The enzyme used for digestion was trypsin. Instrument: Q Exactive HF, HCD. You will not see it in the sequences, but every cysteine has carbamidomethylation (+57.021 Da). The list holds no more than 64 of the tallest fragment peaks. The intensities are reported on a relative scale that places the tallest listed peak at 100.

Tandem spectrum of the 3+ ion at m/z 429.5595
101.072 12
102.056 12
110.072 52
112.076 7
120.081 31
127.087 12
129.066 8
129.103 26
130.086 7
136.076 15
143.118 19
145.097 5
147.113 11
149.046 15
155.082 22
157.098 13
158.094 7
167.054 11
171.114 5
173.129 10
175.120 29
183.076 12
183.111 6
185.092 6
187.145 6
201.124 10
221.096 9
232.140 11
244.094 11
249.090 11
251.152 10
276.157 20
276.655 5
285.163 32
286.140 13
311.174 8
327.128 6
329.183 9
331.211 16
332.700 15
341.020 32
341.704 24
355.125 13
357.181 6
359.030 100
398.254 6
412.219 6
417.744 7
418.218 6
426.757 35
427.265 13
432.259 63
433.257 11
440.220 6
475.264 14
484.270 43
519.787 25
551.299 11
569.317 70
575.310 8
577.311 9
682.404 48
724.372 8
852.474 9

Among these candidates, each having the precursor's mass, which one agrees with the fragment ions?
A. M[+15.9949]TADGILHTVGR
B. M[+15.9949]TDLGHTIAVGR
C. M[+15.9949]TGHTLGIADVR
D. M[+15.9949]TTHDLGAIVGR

A

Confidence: very strong
Peak identities: 110.072 [imm. H], 129.103 [internal VG-CO], 143.118 [internal GI-CO], 157.098 [internal VG], 158.094 [y1-NH3], 171.114 [internal GI], 173.129 [internal TV-CO], 175.120 [y1], 183.111 [internal TV-H2O], 185.092 [b2-CH4SO], 201.124 [internal TV], 221.096 [a2], 232.140 [y2], 244.094 [internal ADG], 249.090 [b2], 251.152 [internal LH], 276.157 [y5-H2O++], 285.163 [y5++], 286.140 [internal DGI], 331.211 [y3], 332.700 [y6-H2O++], 341.704 [y6++], 357.181 [internal ADGI], 426.757 [y8++], 432.259 [y4], 475.264 [y9-H2O++], 484.270 [y9++], 519.787 [y10++], 551.299 [y5-H2O], 569.317 [y5], 682.404 [y6]